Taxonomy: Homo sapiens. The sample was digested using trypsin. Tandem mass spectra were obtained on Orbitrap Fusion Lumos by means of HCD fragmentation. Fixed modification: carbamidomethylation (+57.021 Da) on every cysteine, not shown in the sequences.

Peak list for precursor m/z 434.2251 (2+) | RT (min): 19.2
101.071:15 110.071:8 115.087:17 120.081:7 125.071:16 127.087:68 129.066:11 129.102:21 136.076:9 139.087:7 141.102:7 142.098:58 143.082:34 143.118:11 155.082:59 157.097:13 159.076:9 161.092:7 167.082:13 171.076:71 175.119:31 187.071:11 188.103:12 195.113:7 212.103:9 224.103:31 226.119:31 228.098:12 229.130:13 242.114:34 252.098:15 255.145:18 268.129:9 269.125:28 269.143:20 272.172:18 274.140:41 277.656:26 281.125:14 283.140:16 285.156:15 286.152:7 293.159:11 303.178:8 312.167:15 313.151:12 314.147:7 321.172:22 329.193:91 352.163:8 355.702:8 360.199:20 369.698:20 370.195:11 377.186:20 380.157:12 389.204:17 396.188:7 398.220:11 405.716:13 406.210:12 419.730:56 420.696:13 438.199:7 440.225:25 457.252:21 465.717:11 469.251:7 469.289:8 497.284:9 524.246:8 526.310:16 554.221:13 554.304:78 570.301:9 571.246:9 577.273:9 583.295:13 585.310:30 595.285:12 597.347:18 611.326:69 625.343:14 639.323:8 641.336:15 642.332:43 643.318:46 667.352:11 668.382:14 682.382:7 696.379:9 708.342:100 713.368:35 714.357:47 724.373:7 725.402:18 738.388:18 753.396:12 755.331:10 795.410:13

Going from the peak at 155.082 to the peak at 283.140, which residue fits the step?
The separation is 128.058, consistent with glutamine (Q) at residue mass 128.059.

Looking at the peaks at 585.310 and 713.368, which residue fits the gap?
Gap: 128.058 | Match: glutamine (Q) | Residue mass: 128.059

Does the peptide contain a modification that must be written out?
No.

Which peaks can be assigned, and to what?
175.119 -> y1 | 303.178 -> y2 | 360.199 -> y3 | 457.252 -> y4 | 229.130 -> y4 2+ | 585.310 -> y6 | 293.159 -> y6 2+ | 713.368 -> y7 | 405.716 -> y8 2+ | 155.082 -> b2 | 283.140 -> b3 | 286.152 -> y2-NH3 | 440.225 -> y4-NH3 | 127.087 -> a2 | 255.145 -> a3 | 101.071 -> Imm-Q

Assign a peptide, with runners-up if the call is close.
GPQGAPGQR - 99%

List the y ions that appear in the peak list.
y1, y2, y3, y4, y6, y7 and y8.

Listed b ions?
b2 and b3.

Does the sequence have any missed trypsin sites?
None present.